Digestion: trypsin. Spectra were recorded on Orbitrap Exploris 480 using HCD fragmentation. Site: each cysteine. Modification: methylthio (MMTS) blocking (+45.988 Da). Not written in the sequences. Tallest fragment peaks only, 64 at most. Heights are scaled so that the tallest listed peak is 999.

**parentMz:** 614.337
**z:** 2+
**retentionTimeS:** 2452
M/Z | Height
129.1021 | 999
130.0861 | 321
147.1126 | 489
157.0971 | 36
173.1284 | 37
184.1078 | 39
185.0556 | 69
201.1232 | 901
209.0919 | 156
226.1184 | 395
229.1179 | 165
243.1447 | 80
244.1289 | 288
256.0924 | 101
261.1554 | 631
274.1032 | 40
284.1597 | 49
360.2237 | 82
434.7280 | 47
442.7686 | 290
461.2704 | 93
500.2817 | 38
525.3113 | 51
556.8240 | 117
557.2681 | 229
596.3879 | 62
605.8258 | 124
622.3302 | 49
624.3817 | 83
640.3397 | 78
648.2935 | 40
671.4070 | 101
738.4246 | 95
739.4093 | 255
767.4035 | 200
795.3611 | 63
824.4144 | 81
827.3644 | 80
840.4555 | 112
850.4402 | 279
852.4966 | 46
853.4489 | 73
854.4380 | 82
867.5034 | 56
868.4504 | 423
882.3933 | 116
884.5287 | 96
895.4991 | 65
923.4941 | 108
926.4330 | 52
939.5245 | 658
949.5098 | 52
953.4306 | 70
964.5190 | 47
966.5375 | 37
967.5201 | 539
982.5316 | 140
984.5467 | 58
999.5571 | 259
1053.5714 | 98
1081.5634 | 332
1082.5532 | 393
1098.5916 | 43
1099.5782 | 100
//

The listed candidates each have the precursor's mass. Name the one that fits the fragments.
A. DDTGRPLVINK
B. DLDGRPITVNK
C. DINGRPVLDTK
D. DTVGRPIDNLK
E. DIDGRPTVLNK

It's B: DLDGRPITVNK.

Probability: 99%
Fragment assignments:
147.1126 y1
261.1554 y2
360.2237 y3
461.2704 y4
671.4070 y6
884.5287 y8
442.7686 y8^2
999.5571 y9
500.2817 y9^2
556.8240 y10^2
229.1179 b2
557.2681 b5
767.4035 b7
868.4504 b8
434.7280 b8^2
967.5201 b9
1081.5634 b10
129.1021 y1-H2O
130.0861 y1-NH3
243.1447 y2-H2O
244.1289 y2-NH3
867.5034 y8-NH3
982.5316 y9-NH3
850.4402 b8-H2O
949.5098 b9-H2O
201.1232 a2
739.4093 a7
840.4555 a8
939.5245 a9
1053.5714 a10
605.8258 p-NH3^2